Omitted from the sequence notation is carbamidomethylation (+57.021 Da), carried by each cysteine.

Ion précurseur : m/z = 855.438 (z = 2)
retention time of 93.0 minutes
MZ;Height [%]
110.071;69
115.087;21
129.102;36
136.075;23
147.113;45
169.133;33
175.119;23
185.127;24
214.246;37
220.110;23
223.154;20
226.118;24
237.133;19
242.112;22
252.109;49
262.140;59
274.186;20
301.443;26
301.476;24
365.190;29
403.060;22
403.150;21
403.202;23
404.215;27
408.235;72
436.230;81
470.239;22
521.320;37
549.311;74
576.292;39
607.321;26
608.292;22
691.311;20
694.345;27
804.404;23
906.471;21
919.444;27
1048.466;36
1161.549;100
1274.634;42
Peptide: AINHILEDLDTNVDK
P(correct): 99%
Matched intensity: 64% | Cleavages seen: 10 of 14
Fragment ions:
110.071,Imm-H
129.102,y1-H2O
147.113,y1
185.127,b2
252.109,NH internal
262.140,y2
365.190,INH internal
408.235,a4
436.230,b4
521.320,a5
549.311,b5
576.292,y5
691.311,y6
804.404,y7
906.471,b8
919.444,y8
1048.466,y9
1161.549,y10
1274.634,y11

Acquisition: Sample source (organism): Sus scrofa domesticus. Protein digestion was performed with trypsin. Acquisition: HCD on Q Exactive HF.